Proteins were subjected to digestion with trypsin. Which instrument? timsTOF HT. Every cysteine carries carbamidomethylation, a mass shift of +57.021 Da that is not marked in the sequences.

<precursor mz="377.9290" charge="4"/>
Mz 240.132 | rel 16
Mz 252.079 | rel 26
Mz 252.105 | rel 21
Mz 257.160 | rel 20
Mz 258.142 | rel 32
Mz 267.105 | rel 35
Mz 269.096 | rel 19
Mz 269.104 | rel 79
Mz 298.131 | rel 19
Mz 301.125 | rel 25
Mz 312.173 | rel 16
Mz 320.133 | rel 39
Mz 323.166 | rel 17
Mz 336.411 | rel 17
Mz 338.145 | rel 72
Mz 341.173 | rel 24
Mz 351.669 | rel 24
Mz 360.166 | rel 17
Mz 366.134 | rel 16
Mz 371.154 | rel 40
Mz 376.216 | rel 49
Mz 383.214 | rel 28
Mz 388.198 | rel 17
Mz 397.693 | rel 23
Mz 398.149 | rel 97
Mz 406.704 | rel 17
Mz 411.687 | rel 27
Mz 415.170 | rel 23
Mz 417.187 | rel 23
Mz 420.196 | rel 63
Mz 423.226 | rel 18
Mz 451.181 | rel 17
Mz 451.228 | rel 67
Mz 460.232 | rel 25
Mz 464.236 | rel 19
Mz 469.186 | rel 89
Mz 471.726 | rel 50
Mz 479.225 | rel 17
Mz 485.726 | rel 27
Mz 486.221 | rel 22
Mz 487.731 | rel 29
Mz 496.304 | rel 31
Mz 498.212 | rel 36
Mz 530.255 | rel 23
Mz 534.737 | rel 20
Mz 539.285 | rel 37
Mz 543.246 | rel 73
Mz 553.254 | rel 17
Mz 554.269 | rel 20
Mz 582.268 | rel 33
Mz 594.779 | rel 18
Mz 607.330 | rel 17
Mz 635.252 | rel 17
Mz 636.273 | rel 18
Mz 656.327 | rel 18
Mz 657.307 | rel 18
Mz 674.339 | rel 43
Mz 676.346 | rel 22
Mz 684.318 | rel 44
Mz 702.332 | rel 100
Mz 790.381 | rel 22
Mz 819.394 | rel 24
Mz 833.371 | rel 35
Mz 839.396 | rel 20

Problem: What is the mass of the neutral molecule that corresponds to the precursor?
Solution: The calculation (m/z − 1.00728) × 4 returns 1507.687 Da.

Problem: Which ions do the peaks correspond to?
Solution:
m/z 376.216: y3+
m/z 539.285: y4+
m/z 676.346: y5+
m/z 790.381: y6+
m/z 269.104: b2+
m/z 398.149: b3+
m/z 469.186: b4+
m/z 582.268: b5+
m/z 360.166: b6++
m/z 833.371: b7+
m/z 417.187: b7++
m/z 485.726: b8++
m/z 257.160: y2-H2O+
m/z 258.142: y2-NH3+
m/z 451.181: b4-H2O+
m/z 320.133: internal HEA-H2O
m/z 338.145: internal HEA
m/z 415.170: internal NHY
m/z 451.228: internal HEAL

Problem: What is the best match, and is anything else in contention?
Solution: {"MHEALHNHYTQK": 0.99}